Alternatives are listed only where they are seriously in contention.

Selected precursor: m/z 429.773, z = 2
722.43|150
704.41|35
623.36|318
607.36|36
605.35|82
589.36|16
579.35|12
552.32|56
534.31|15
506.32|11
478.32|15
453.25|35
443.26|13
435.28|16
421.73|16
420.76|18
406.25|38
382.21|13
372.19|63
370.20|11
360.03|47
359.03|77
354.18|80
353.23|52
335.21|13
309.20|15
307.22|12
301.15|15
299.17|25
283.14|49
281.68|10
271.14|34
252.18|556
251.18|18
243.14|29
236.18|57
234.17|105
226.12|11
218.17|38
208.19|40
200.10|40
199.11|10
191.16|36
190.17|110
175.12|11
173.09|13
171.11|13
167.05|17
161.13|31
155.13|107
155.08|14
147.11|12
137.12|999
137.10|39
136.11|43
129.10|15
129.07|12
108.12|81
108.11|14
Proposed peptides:
1) K(+8)VAGAATPK(+8) [99%]
Mods: a heavy SILAC label on K1 and a heavy SILAC label on K9
Elemental formula: C25[13C]12H67N7[15N]4O11
Monoisotopic mass: 857.5306 Da
Share of listed intensity explained: 77%
Cleavages seen: 7 of 8
Measured neutral mass: 857.531 Da
Residues whose order the peaks leave open: G4-A5
Fragment assignments:
722.43|150 (y8)
704.41|35 (b8)
623.36|318 (y7)
607.36|36 (b7)
605.35|82 (y7-H2O)
589.36|16 (b7-H2O)
579.35|12 (?)
552.32|56 (y6)
534.31|15 (y6-H2O)
506.32|11 (b6)
478.32|15 (a6)
453.25|35 (?)
443.26|13 (?)
435.28|16 (b5)
421.73|16 (?)
420.76|18 (p-H2O^2)
406.25|38 (y4-H2O)
382.21|13 (?)
372.19|63 (?)
370.20|11 (?)
360.03|47 (?)
359.03|77 (?)
354.18|80 (?)
353.23|52 (y3)
335.21|13 (y3-H2O)
309.20|15 (?)
307.22|12 (b3)
301.15|15 (int(GAAT))
299.17|25 (int(VAGA))
283.14|49 (?)
281.68|10 (?)
271.14|34 (int(AGAA))
252.18|556 (y2)
251.18|18 (?)
243.14|29 (?)
236.18|57 (b2)
234.17|105 (y2-H2O)
226.12|11 (?)
218.17|38 (b2-H2O)
208.19|40 (a2)
200.10|40 (int(AGA))
199.11|10 (int(TP))
191.16|36 (?)
190.17|110 (?)
175.12|11 (?)
173.09|13 (int(AT))
171.11|13 (int(VA))
167.05|17 (?)
161.13|31 (?)
155.13|107 (y1)
155.08|14 (int(AT-H2O))
147.11|12 (?)
137.12|999 (y1-H2O)
137.10|39 (?)
136.11|43 (?)
129.10|15 (?)
129.07|12 (int(AG))
108.12|81 (?)
108.11|14 (?)

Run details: The sample is from Homo sapiens. Protein digestion was performed with trypsin. Acquisition: HCD on Q Exactive.